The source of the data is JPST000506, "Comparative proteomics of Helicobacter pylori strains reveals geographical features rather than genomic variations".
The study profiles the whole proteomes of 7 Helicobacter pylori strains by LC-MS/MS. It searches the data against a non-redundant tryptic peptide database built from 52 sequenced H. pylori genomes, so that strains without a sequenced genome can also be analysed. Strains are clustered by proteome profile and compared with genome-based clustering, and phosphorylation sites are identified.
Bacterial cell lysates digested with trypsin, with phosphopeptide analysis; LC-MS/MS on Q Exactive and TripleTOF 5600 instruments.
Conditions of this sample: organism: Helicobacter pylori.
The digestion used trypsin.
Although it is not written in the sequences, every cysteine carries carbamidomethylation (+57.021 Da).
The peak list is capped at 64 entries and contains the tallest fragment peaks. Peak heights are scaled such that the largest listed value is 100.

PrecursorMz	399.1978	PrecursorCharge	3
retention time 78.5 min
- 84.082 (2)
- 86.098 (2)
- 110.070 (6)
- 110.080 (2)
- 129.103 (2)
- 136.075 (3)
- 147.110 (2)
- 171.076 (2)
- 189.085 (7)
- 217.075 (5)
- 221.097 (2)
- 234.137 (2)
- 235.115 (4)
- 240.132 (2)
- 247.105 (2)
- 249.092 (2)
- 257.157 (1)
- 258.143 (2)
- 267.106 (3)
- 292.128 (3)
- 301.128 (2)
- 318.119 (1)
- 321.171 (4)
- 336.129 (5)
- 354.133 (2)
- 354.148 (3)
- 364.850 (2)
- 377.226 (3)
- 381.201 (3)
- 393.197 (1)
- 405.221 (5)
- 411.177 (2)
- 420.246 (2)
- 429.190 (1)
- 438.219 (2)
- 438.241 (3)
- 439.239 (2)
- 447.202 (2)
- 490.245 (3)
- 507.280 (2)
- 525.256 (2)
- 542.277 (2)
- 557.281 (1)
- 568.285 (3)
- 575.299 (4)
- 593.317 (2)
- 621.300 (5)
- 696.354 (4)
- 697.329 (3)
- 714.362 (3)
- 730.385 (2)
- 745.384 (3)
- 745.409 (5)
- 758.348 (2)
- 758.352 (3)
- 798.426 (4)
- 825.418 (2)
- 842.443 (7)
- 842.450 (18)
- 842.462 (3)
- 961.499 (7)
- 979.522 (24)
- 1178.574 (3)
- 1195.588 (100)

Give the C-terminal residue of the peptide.
Lysine, K.

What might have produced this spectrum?
SEHPGIHYQK, probability 99%

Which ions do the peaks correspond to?
147.11 = y(1)+, 438.24 = y(3)+, 575.30 = y(4)+, 745.41 = y(6)+, 842.45 = y(7)+, 979.52 = y(8)+, 354.15 = b(3)+, 621.30 = b(6)+, 758.35 = b(7)+, 525.26 = b(9)++, 129.10 = y(1)-H2O+, 258.14 = y(2)-NH3+, 825.42 = y(7)-NH3+, 336.13 = b(3)-H2O+, 189.09 = a(2)+, 393.20 = p-H2O+++, 429.19 = int HYQ, 542.28 = int IHYQ, 696.35 = int PGIHYQ, 84.08 = imm K-NH3, 86.10 = imm L/I, 110.07 = imm H, 136.08 = imm Y

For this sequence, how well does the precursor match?
Calculation gives m/z 399.2000, hence an error of -5.5 ppm.

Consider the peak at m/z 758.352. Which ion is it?
The ion b(7)+ gives the peak at m/z 758.352; it corresponds to the first 7 residues (SEHPGIH), charge 1+.